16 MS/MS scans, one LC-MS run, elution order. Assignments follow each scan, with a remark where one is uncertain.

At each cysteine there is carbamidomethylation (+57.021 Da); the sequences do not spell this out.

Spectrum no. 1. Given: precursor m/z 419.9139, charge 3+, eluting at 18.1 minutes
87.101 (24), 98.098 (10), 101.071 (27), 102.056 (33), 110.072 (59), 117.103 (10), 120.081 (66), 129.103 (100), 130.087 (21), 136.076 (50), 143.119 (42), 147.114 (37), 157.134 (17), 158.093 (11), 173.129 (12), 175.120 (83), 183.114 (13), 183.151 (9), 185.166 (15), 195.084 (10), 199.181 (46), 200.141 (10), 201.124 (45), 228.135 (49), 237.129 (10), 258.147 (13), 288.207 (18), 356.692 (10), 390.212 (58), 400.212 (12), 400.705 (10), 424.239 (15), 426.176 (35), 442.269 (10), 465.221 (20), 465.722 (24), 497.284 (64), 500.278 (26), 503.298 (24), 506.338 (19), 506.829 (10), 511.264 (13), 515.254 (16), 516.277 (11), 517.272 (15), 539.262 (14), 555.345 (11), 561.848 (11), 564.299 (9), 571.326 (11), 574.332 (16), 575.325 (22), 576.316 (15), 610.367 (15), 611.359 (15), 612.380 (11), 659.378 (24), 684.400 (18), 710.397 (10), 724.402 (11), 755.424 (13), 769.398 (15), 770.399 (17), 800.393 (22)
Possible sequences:
* LLK[+14.0157]DAEALSQR (confidence 70%)
* LLKD[+14.0157]AEALSQR (confidence 15%)
Localization is not certain.
Fragment ions, taking the likeliest candidate: 175.120 is y1 +R | 390.212 is y3 +SQ | 503.298 is y4 +L | 574.332 is y5 +A | 516.277 is y9++ | 555.345 is b5 | 684.400 is b6 +E | 755.424 is b7 +A | 158.093 is y1-NH3 | 564.299 is y10-NH3++ | 199.181 is a2 | 101.071 is imm(Q) | 102.056 is imm(E)

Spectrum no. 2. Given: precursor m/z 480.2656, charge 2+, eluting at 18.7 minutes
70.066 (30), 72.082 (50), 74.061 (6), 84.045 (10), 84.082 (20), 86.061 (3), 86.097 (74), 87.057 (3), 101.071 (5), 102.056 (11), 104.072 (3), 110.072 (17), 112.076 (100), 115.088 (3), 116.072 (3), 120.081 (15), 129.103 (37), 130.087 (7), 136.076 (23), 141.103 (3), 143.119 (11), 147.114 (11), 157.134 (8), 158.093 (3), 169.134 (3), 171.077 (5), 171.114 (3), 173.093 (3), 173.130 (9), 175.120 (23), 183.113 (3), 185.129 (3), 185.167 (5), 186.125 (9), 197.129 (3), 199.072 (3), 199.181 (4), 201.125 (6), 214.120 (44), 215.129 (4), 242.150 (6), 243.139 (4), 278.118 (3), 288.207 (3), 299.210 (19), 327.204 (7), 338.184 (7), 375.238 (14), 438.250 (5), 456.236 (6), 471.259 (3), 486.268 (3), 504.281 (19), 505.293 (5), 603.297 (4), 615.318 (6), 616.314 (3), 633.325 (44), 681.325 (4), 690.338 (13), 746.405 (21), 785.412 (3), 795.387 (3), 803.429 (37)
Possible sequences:
* K[+27.9949]GIEESLR (confidence 90%)
Theoretical neutral mass: 958.5084 Da
Error: +8.6 ppm
Order taken from the database: none
Fragment ions: 175.120 is y1 +R | 288.207 is y2 +L | 375.238 is y3 +S | 504.281 is y4 +E | 633.325 is y5 +E | 746.405 is y6 +I | 803.429 is y7 +G | 214.120 is b2 +K[+27.9949]G | 327.204 is b3 +I | 785.412 is b7 | 158.093 is y1-NH3 | 486.268 is y4-H2O | 615.318 is y5-H2O | 129.103 is a1 | 186.125 is a2 | 299.210 is a3 | 471.259 is parent-H2O++ | 143.119 is internal GI-CO | 171.114 is internal GI | 173.130 is internal SL-CO | 183.113 is internal SL-H2O | 201.125 is internal SL | 84.045 is imm(E-H2O) | 86.097 is imm(L/I) | 102.056 is imm(E)

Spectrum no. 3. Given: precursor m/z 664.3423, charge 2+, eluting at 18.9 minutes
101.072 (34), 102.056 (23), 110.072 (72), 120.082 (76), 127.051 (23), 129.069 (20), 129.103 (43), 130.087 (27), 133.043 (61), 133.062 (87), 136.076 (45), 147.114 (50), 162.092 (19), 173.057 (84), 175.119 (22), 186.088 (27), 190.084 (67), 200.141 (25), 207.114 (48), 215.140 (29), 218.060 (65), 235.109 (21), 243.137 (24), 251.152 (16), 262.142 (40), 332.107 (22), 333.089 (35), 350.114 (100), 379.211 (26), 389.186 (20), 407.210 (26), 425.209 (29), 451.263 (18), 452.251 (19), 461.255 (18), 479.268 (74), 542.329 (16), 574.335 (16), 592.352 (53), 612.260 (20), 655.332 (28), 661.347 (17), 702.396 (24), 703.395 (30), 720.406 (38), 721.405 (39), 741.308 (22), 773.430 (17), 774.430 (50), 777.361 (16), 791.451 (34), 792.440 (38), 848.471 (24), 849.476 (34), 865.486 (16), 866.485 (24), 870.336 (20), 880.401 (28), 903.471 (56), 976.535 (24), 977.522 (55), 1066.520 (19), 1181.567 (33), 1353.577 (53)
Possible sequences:
* [+27.9949]-HRPELIEYDK (confidence 40%)
Fragment ions: 147.114 is y1 +K | 262.142 is y2 +D | 425.209 is y3 +Y | 661.347 is b5 | 774.430 is b6 +I | 903.471 is b7 +E | 1181.567 is b9 +YD | 129.103 is y1-H2O | 130.087 is y1-NH3 | 655.332 is parent-H2O++ | 102.056 is imm(E) | 110.072 is imm(H) | 136.076 is imm(Y)

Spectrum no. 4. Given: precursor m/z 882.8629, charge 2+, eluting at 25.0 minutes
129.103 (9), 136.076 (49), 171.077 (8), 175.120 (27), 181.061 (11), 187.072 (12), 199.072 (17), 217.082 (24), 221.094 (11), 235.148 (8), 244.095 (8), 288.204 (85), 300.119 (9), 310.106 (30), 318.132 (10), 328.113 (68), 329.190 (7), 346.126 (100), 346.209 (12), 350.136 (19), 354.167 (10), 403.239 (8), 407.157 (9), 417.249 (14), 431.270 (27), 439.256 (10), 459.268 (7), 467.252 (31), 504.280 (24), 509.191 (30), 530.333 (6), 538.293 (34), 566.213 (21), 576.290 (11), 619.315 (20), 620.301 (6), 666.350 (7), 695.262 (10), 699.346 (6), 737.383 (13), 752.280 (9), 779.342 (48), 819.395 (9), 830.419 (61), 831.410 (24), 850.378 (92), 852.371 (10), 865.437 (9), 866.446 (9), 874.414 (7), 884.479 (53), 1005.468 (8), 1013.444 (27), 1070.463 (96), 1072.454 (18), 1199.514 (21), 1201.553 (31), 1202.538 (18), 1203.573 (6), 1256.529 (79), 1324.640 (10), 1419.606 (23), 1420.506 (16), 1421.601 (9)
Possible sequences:
* [+27.9949]-STEYGEGYACDTDLR (confidence 90%)
Theoretical neutral mass: 1763.6945 Da
Error: +9.5 ppm
Order taken from the database: S1-T2, T12-D13
Fragment ions: 175.120 is y1 +R | 288.204 is y2 +L | 504.280 is y4 +TD | 619.315 is y5 +D | 779.342 is y6 +C | 850.378 is y7 +A | 1013.444 is y8 +Y | 1070.463 is y9 +G | 1199.514 is y10 +E | 1256.529 is y11 +G | 1419.606 is y12 +Y | 217.082 is b2 +[+27.9949]-ST | 346.126 is b3 +E | 509.191 is b4 +Y | 566.213 is b5 +G | 695.262 is b6 +E | 752.280 is b7 +G | 199.072 is b2-H2O | 328.113 is b3-H2O | 318.132 is a3 | 187.072 is internal GE | 221.094 is internal YG | 244.095 is internal GEG | 350.136 is internal EYG | 407.157 is internal YGEG | 136.076 is imm(Y)

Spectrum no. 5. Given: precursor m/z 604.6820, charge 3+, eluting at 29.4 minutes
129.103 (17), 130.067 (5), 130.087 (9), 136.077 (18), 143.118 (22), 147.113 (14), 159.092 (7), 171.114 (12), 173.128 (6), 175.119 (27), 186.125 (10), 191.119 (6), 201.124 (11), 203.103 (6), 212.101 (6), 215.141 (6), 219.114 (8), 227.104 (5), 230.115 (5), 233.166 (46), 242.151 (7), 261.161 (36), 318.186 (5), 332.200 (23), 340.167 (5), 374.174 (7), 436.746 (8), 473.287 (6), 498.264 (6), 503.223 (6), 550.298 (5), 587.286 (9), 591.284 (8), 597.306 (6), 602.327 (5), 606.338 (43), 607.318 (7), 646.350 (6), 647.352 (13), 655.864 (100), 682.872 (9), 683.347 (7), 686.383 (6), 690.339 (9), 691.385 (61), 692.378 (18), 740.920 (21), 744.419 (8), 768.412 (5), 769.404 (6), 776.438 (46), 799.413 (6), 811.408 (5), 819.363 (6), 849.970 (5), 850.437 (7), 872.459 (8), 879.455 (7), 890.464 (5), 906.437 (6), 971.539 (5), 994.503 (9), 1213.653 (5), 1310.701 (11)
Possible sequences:
* LFAVAPNQNLK[+14.0157]EQGLR (confidence 80%)
Fragment ions: 175.119 is y1 +R | 473.287 is y4 +QGL | 602.327 is y5 +E | 1213.653 is y10 | 655.864 is y11++ +P | 691.385 is y12++ +A | 740.920 is y13++ +V | 776.438 is y14++ +A | 849.970 is y15++ +F | 261.161 is b2 +LF | 332.200 is b3 +A | 647.352 is y11-NH3++ | 682.872 is y12-NH3++ | 233.166 is a2 | 143.118 is internal AV-CO | 171.114 is internal AV | 191.119 is internal FA-CO | 219.114 is internal FA | 242.151 is internal AVA

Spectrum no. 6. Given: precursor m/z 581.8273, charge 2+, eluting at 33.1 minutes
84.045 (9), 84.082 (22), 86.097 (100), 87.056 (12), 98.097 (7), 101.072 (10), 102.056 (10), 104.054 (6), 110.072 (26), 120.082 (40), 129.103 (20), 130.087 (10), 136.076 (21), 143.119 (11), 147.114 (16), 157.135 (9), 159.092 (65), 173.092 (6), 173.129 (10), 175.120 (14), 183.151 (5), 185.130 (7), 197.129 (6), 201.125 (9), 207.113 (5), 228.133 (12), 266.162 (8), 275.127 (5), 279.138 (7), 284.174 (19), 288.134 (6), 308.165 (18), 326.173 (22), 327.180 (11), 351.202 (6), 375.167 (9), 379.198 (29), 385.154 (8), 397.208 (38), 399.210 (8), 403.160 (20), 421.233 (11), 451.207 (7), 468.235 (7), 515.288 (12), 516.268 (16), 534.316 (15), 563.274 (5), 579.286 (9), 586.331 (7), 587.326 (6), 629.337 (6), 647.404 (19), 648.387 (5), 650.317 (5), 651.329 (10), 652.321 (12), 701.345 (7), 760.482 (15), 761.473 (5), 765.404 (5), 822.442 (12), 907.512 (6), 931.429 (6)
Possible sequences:
* [+27.9949]-STWLILHHK (confidence 80%)
Fragment ions: 147.114 is y1 +K | 284.174 is y2 +H | 421.233 is y3 +H | 534.316 is y4 +L | 647.404 is y5 +I | 760.482 is y6 +L | 403.160 is b3 +[+27.9949]-STW | 629.337 is b5 +LI | 129.103 is y1-H2O | 130.087 is y1-NH3 | 266.162 is y2-H2O | 385.154 is b3-H2O | 375.167 is a3 | 84.082 is imm(K-NH3) | 86.097 is imm(L/I) | 110.072 is imm(H) | 159.092 is imm(W)

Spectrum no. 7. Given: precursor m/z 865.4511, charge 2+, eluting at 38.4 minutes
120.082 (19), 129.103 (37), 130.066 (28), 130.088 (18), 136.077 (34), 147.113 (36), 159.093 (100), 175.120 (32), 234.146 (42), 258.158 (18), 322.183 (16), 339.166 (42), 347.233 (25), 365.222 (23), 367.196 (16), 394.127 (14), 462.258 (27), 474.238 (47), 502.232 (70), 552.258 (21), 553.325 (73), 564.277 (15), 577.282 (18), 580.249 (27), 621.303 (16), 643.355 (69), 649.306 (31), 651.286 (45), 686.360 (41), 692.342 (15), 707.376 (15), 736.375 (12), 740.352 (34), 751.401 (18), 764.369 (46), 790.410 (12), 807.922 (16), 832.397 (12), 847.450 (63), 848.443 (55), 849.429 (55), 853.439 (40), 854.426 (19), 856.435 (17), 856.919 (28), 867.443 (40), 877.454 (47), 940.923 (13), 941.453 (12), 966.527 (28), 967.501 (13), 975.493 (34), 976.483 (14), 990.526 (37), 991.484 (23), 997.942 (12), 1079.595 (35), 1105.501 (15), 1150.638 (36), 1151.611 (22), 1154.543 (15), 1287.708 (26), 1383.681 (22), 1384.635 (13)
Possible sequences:
* [+27.9949]-DNGKHALIIYDDLSK (confidence 80%)
* DNGK[+27.9949]HALIIYDDLSK (confidence 10%)
Localization is not certain.
Fragment ions, taking the likeliest candidate: 147.113 is y1 +K | 234.146 is y2 +S | 347.233 is y3 +L | 462.258 is y4 +D | 577.282 is y5 +D | 740.352 is y6 +Y | 853.439 is y7 +I | 966.527 is y8 +I | 1079.595 is y9 +L | 1150.638 is y10 +A | 1287.708 is y11 +H | 580.249 is b5 | 651.286 is b6 +A | 764.369 is b7 +L | 877.454 is b8 +I | 990.526 is b9 +I | 1383.681 is b12 +YDD | 692.342 is b12++ | 129.103 is y1-H2O | 130.088 is y1-NH3 | 552.258 is a5 | 736.375 is a7 | 856.435 is parent-H2O++ | 856.919 is parent-NH3++ | 394.127 is internal YDD | 136.077 is imm(Y)

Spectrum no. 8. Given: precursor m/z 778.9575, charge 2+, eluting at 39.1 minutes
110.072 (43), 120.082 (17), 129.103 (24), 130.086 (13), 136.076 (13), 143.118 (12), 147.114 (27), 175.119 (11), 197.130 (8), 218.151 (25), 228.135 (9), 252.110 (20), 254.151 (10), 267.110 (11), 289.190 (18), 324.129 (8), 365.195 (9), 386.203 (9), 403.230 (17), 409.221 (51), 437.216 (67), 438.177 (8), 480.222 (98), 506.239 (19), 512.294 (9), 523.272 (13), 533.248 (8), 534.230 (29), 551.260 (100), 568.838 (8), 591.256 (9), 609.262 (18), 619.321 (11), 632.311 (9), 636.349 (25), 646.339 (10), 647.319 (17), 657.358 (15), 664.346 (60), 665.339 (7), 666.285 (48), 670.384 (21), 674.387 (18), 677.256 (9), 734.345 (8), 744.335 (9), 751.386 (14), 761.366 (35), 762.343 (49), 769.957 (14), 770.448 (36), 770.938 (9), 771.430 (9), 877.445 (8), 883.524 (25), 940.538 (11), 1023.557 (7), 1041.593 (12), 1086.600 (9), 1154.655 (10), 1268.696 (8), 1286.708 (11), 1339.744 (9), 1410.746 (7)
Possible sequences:
* K[+14.0157]QSLGELIGTLNAAK (confidence 90%)
Theoretical neutral mass: 1555.8934 Da
Error: +4.6 ppm
Order taken from the database: K1-Q2, S3-L4, G5-E6
Fragment ions: 147.114 is y1 +K | 218.151 is y2 +A | 289.190 is y3 +A | 403.230 is y4 +N | 674.387 is y7 +GTL | 1086.600 is y11 | 1286.708 is y13 +SL | 657.358 is b6 | 770.448 is b7 +L | 883.524 is b8 +I | 940.538 is b9 +G | 1041.593 is b10 +T | 1154.655 is b11 +L | 1268.696 is b12 +N | 1339.744 is b13 +A | 670.384 is b13++ | 129.103 is y1-H2O | 130.086 is y1-NH3 | 386.203 is y4-NH3 | 254.151 is b2-NH3 | 512.294 is b10-H2O++ | 568.838 is b11-H2O++ | 769.957 is parent-H2O++

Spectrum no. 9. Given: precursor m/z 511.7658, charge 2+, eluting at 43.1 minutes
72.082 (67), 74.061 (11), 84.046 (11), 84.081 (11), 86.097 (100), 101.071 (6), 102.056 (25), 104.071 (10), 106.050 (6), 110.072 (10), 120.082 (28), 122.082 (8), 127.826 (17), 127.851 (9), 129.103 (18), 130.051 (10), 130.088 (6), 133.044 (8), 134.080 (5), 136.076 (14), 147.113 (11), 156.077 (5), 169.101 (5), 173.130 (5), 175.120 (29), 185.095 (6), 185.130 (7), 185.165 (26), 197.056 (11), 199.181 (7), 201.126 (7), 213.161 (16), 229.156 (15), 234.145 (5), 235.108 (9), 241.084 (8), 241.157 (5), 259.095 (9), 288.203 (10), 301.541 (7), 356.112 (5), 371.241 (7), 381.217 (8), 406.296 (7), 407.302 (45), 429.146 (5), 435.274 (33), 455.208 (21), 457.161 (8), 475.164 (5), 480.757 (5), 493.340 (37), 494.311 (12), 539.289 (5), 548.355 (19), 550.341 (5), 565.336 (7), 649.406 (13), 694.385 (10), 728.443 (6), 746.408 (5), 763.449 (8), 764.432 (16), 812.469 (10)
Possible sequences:
* [+27.9949]-TEDTIFLR (confidence 85%)
Theoretical neutral mass: 1021.5080 Da
Error: +8.8 ppm
Order taken from the database: none
Fragment ions: 175.120 is y1 +R | 288.203 is y2 +L | 435.274 is y3 +F | 548.355 is y4 +I | 649.406 is y5 +T | 764.432 is y6 +D | 130.051 is b1 +[+27.9949]-T | 259.095 is b2 +E | 475.164 is b4 +DT | 241.084 is b2-H2O | 356.112 is b3-H2O | 457.161 is b4-H2O | 102.056 is a1 | 74.061 is imm(T) | 84.046 is imm(E-H2O) | 86.097 is imm(L/I) | 120.082 is imm(F)

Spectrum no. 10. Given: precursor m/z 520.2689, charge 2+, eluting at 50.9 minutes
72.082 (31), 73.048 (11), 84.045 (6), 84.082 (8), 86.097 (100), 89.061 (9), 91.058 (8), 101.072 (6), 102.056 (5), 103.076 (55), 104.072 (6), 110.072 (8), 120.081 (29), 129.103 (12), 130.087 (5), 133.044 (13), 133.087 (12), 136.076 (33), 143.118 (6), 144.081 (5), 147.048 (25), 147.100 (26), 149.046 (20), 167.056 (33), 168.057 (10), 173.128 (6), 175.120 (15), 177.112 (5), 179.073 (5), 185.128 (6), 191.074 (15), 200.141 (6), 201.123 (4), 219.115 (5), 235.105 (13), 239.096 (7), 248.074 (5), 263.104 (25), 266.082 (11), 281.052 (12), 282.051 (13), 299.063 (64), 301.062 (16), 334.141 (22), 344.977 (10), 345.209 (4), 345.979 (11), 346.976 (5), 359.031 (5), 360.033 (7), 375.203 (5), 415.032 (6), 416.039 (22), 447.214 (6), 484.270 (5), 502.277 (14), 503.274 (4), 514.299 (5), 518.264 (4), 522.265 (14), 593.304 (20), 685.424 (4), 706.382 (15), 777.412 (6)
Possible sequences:
* [+27.9949]-AYALAFAER (confidence 85%)
Theoretical neutral mass: 1038.5134 Da
Error: +9.4 ppm
Order taken from the database: A1-Y2, A7-E8
Fragment ions: 175.120 is y1 +R | 375.203 is y3 +AE | 522.265 is y4 +F | 593.304 is y5 +A | 706.382 is y6 +L | 777.412 is y7 +A | 263.104 is b2 +[+27.9949]-AY | 334.141 is b3 +A | 518.264 is b5 +LA | 235.105 is a2 | 84.045 is imm(E-H2O) | 86.097 is imm(L/I) | 102.056 is imm(E) | 120.081 is imm(F) | 136.076 is imm(Y)

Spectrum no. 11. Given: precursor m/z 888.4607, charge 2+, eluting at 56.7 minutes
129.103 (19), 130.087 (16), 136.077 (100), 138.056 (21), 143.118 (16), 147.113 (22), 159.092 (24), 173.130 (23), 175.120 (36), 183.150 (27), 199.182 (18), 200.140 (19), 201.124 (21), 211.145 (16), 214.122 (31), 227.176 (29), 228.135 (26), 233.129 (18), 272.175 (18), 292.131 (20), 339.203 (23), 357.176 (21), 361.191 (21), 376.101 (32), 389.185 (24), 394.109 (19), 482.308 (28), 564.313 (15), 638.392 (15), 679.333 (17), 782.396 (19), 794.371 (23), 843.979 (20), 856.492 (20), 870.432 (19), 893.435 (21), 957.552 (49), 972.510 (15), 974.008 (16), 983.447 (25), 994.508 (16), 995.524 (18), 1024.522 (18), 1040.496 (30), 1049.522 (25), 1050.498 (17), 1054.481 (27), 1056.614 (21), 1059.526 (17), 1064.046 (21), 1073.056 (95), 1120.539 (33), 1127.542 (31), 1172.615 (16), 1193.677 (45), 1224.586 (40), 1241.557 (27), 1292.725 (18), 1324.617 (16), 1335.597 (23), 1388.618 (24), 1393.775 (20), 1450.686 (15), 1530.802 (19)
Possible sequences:
* VNPIQGLASK[+27.9949]WDYEK (confidence 35%)
Fragment ions: 147.113 is y1 +K | 983.447 is y7 | 1054.481 is y8 +A | 1224.586 is y10 +GL | 214.122 is b2 +VN | 129.103 is y1-H2O | 130.087 is y1-NH3 | 1335.597 is y11-NH3 | 136.077 is imm(Y) | 159.092 is imm(W)

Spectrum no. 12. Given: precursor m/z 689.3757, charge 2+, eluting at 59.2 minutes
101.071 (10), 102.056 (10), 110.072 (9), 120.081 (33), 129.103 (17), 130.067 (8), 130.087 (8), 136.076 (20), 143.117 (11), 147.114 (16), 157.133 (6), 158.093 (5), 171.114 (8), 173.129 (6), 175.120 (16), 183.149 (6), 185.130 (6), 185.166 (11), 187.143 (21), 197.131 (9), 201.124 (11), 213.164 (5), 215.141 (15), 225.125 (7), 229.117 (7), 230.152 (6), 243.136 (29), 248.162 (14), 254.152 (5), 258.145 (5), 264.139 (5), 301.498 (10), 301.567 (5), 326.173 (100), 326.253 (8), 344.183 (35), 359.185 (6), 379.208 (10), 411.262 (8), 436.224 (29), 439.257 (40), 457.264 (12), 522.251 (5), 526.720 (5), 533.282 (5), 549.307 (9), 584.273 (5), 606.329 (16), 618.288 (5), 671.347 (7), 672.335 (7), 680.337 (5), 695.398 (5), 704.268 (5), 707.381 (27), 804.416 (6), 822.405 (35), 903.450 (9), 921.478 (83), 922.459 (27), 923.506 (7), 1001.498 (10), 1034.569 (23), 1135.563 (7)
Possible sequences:
* [+27.9949]-TLTIVDTGIGMTK (confidence 45%)
* [+27.9949]-TLTLVDTGIGMTK (confidence 45%)
The sequence fits with Ile and with Leu.
Fragment ions, taking the likeliest candidate: 147.114 is y1 +K | 248.162 is y2 +T | 379.208 is y3 +M | 436.224 is y4 +G | 549.307 is y5 +I | 606.329 is y6 +G | 707.381 is y7 +T | 822.405 is y8 +D | 921.478 is y9 +V | 1034.569 is y10 +I | 243.136 is b2 +[+27.9949]-TL | 344.183 is b3 +T | 457.264 is b4 +I | 129.103 is y1-H2O | 130.087 is y1-NH3 | 230.152 is y2-H2O | 225.125 is b2-H2O | 326.173 is b3-H2O | 439.257 is b4-H2O | 102.056 is a1 | 215.141 is a2 | 143.117 is internal GI-CO | 171.114 is internal GI

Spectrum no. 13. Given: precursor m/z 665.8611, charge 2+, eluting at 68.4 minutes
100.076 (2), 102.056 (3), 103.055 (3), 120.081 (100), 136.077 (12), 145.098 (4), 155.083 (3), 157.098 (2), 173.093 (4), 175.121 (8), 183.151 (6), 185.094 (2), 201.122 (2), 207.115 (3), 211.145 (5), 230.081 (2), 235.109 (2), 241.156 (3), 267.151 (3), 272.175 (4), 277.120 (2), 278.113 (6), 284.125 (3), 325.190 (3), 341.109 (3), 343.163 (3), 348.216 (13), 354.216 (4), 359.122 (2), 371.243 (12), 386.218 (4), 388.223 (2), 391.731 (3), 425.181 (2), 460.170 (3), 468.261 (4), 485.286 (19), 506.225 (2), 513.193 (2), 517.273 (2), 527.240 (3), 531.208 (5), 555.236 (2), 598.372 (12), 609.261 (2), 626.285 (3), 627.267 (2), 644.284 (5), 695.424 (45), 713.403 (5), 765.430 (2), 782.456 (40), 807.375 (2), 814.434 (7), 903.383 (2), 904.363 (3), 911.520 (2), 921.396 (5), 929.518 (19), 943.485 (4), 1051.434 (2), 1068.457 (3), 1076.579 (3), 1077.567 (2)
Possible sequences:
* [+27.9949]-VLFETDLVNPR (confidence 90%)
Theoretical neutral mass: 1329.6929 Da
Error: +11.1 ppm
Order taken from the database: V1-L2
Fragment ions: 175.121 is y1 +R | 272.175 is y2 +P | 386.218 is y3 +N | 485.286 is y4 +V | 598.372 is y5 +L | 713.403 is y6 +D | 814.434 is y7 +T | 943.485 is y8 +E | 241.156 is b2 +[+27.9949]-VL | 388.223 is b3 +F | 517.273 is b4 +E | 468.261 is y4-NH3 | 100.076 is a1 | 102.056 is imm(E) | 120.081 is imm(F)

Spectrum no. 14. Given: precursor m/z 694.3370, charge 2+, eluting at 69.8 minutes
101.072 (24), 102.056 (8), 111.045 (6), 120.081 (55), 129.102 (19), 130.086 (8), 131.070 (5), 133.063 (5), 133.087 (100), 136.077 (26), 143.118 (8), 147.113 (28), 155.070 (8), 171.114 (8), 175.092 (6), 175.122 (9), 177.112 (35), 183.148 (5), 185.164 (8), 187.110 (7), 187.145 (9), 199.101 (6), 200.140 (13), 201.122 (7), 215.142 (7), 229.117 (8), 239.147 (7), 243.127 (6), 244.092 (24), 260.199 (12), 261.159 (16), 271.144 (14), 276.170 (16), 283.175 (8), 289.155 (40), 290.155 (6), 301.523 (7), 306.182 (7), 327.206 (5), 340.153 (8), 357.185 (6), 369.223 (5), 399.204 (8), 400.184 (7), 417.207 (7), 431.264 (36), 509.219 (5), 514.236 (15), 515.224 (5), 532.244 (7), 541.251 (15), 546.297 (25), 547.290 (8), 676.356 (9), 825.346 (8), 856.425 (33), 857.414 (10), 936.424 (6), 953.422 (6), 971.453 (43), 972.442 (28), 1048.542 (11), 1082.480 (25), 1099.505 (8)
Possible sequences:
* [+27.9949]-FLQDYFDGNLK (confidence 65%)
Fragment ions: 147.113 is y1 +K | 260.199 is y2 +L | 431.264 is y4 +GN | 546.297 is y5 +D | 856.425 is y7 +YF | 971.453 is y8 +D | 1099.505 is y9 +Q | 289.155 is b2 +[+27.9949]-FL | 532.244 is b4 +QD | 129.102 is y1-H2O | 130.086 is y1-NH3 | 1082.480 is y9-NH3 | 541.251 is y9-H2O++ | 271.144 is b2-H2O | 399.204 is b3-H2O | 400.184 is b3-NH3 | 514.236 is b4-H2O | 515.224 is b4-NH3 | 825.346 is b6-NH3 | 261.159 is a2 | 101.072 is imm(Q) | 120.081 is imm(F) | 136.077 is imm(Y)

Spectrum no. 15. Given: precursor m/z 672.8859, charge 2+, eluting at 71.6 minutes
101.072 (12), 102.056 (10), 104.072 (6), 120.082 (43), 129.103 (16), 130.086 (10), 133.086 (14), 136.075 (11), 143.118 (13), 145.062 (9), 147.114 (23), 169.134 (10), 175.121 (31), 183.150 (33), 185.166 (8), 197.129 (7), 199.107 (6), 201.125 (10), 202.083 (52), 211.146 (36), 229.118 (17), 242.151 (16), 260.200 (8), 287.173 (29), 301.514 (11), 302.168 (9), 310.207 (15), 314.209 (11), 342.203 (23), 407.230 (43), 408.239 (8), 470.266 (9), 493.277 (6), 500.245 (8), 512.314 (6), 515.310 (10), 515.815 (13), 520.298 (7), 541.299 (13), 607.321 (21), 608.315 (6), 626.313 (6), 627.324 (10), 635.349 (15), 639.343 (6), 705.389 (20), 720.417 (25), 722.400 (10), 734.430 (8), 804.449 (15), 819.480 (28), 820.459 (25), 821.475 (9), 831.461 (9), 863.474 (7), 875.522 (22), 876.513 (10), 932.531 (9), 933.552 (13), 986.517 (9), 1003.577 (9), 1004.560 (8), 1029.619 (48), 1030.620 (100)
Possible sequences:
* [+27.9949]-SLLQAVANLPYK (confidence 85%)
Theoretical neutral mass: 1343.7449 Da
Error: +9.2 ppm
Order taken from the database: S1-L2, A7-L9, P10-Y11
Fragment ions: 147.114 is y1 +K | 407.230 is y3 +PY | 705.389 is y6 +ANL | 804.449 is y7 +V | 1003.577 is y9 +QA | 229.118 is b2 +[+27.9949]-SL | 342.203 is b3 +L | 470.266 is b4 +Q | 541.299 is b5 +A | 129.103 is y1-H2O | 130.086 is y1-NH3 | 986.517 is y9-NH3 | 201.125 is a2 | 314.209 is a3 | 242.151 is internal AVA | 101.072 is imm(Q) | 136.075 is imm(Y)

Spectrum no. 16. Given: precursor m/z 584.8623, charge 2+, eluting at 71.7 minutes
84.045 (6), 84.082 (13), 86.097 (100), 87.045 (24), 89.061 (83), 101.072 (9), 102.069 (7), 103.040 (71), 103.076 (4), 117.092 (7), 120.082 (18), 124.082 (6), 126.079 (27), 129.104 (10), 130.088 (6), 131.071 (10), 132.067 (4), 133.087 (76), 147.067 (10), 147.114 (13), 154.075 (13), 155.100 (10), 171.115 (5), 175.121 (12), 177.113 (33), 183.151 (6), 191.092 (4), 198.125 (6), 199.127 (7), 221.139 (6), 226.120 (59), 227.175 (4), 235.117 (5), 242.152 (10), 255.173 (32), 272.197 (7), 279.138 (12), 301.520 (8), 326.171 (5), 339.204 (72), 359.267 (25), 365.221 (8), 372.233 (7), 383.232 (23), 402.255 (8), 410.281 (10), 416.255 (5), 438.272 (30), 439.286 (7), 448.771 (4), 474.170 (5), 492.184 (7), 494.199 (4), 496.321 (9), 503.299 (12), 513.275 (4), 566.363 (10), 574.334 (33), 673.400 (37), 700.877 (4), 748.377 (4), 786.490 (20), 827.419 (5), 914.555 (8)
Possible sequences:
* [+27.9949]-ILQLVATGAVR (confidence 80%)
Fragment ions: 175.121 is y1 +R | 402.255 is y4 +GAV | 503.299 is y5 +T | 574.334 is y6 +A | 673.400 is y7 +V | 786.490 is y8 +L | 914.555 is y9 +Q | 255.173 is b2 +[+27.9949]-IL | 383.232 is b3 +Q | 496.321 is b4 +L | 448.771 is y9-H2O++ | 365.221 is b3-H2O | 227.175 is a2 | 84.045 is imm(Q-NH3) | 86.097 is imm(L/I) | 101.072 is imm(Q)

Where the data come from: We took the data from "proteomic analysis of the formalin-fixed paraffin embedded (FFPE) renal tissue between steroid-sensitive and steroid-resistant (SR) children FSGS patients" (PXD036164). Taxon: Homo sapiens. Experimental condition: material: kidney biopsy, formalin-fixed paraffin-embedded; clinical group: focal segmental glomerulosclerosis (children). Protease for the digest: trypsin. Mass spectrometer: Q Exactive HF. Fragmentation method: HCD.